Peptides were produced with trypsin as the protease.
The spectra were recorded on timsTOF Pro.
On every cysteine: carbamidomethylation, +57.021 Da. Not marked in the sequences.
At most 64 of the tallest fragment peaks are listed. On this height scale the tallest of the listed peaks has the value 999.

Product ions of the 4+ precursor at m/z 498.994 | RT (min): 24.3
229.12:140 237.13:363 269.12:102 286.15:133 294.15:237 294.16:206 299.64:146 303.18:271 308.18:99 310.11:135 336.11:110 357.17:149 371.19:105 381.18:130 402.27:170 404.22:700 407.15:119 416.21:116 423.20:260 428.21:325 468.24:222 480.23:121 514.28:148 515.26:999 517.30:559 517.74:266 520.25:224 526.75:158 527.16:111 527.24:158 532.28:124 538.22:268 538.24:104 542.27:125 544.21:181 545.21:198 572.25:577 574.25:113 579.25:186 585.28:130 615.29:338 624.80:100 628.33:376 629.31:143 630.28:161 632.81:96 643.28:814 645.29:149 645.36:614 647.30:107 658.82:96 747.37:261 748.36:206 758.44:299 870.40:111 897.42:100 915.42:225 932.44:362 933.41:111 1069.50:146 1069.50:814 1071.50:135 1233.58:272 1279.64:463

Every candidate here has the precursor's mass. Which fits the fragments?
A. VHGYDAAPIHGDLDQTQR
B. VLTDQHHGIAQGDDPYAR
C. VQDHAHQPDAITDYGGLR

VHGYDAAPIHGDLDQTQR, option A. The number of matched b and y ions is 14 for A, 1 for B and 1 for C.

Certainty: 99%
Peak labels:
y2 303.18
y3 404.22
y4 532.28
y5 647.30
y8 932.44
y9 1069.50
y9^3 357.17
y11 1279.64
b2 237.13
b3 294.16
b4^2 229.12
b5 572.25
b6 643.28
b12 1233.58
y2-NH3 286.15
y4-H2O 514.28
y4-NH3 515.26
y5-H2O 629.31
y5-NH3 630.28
y8-NH3 915.42
y9-NH3^2 526.75
y16-NH3^2 870.40
a6 615.29
int(HGD) 310.11
int(GYDA) 407.15
int(IHGD) 423.20
int(PIHGD) 520.25